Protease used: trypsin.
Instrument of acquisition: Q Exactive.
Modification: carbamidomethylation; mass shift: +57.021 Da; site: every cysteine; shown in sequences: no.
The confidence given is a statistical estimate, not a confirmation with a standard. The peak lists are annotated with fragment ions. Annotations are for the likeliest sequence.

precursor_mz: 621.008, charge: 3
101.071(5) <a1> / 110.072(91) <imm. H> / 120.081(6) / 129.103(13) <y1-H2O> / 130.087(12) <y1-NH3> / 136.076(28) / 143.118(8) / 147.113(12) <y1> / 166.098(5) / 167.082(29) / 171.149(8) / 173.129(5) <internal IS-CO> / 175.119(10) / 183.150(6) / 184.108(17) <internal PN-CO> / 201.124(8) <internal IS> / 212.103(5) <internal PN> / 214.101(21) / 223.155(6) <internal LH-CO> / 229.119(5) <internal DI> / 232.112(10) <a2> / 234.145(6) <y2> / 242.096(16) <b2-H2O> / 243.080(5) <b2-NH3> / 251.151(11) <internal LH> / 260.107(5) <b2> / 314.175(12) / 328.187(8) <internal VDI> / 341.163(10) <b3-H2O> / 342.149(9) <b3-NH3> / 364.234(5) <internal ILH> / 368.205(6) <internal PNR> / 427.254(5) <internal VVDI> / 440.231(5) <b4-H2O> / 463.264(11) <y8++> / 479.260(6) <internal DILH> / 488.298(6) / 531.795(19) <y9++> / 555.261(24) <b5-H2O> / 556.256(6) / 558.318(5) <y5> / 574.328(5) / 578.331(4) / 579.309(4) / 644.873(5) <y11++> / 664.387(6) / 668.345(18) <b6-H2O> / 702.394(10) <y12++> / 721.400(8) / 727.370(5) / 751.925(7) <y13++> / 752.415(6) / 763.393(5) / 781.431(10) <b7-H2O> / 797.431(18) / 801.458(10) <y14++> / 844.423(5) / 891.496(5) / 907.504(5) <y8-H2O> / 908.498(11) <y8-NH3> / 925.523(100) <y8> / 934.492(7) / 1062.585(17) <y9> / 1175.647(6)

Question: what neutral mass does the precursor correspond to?
1860.002 Da [(m/z − 1.00728) × 3].

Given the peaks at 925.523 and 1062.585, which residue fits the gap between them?
A gap of 137.062 fits histidine (H), residue mass 137.059.

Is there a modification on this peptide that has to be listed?
None to report.

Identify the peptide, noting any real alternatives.
- QMVVDILHPNRPNISK | confident, 99%

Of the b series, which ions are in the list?
b2.

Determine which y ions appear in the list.
y1, y2, y5, y8, y9, y11, y12, y13 and y14.